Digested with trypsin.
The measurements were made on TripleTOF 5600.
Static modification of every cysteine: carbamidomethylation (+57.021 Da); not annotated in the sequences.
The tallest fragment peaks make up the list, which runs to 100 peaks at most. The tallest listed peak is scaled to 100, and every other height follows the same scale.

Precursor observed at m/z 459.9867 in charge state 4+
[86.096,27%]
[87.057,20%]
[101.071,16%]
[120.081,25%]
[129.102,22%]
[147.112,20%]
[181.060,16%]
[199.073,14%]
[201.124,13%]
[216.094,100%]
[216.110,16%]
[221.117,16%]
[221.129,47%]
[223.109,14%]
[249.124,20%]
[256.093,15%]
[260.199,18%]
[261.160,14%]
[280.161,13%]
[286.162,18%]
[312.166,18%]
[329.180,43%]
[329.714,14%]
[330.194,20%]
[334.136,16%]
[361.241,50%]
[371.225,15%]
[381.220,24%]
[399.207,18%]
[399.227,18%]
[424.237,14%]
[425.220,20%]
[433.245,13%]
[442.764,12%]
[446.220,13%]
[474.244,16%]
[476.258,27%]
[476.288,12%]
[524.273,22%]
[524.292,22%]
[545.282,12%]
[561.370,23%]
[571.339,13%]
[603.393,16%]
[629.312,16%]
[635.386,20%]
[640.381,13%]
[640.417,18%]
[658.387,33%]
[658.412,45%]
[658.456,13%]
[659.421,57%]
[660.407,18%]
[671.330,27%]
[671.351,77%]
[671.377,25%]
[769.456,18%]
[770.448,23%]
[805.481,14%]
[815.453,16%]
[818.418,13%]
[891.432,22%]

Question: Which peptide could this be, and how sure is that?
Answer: SQIFSTASDNQPTVTIK
ID confidence: 0.99

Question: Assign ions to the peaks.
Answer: Imm-L/I at 86.096; Imm-N at 87.057; Imm-Q at 101.071; Imm-F at 120.081; y1-H2O at 129.102; y1 at 147.112; b2-NH3 at 199.073; b2 at 216.094; y2 at 260.199; b3 at 329.180; y6^2 at 329.714; y3 at 361.241; b4 at 476.258; b5-H2O at 545.282; y5 at 561.370; y12-NH3^2 at 629.312; y6 at 658.412; y7-NH3 at 769.456

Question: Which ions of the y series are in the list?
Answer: y1, y2, y3, y5 and y6.

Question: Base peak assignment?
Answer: At m/z 216.094 the ion is b2, which denotes the first 2 residues (SQ), charge 1+.

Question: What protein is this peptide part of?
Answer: Endoplasmic reticulum chaperone BiP (HSPA5, P11021), residues 448 to 464.